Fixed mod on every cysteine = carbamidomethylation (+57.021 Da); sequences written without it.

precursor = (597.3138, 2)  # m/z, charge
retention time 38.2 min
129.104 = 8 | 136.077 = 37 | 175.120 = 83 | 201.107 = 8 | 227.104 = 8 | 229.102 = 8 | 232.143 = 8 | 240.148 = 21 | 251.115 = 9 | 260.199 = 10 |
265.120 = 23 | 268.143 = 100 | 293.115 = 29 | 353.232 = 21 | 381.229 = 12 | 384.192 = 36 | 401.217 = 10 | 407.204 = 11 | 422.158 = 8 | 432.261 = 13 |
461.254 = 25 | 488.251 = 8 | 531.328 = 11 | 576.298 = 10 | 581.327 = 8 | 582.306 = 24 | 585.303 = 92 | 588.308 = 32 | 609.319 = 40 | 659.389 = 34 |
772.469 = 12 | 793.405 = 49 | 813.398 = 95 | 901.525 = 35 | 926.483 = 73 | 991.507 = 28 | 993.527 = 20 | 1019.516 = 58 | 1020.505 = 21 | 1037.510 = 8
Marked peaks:
175.120: y1
401.217: y3
488.251: y4
585.303: y5
813.398: y7
407.204: y7++
926.483: y8
268.143: b2
381.229: b3
609.319: b5
793.405: b7
1019.516: b9
384.192: y3-NH3
251.115: b2-NH3
461.254: b4-NH3
240.148: a2
353.232: a3
581.327: a5
991.507: a9
588.308: precursor-H2O++
201.107: int. PM-CO
227.104: int. PE
229.102: int. PM
Shortlist:
* (-17.03)-QRLPMPSPER: 99%
Modifications: cyclisation to pyroglutamate on the N-terminus
Elemental formula: C51H84N16O15S
Calculated mass: 1192.6023 Da
Precursor error: +9.0 ppm
Explained intensity: 73%
Protein: Large ribosomal subunit protein uL29m (MRPL47, Q9HD33)
Taxon: Homo sapiens
Order not shown by the fragments: Q1-R2, P4-M5, P8-E9

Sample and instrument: The sample derives from Homo sapiens. Proteolytic enzyme: trypsin. The fragments were produced by HCD.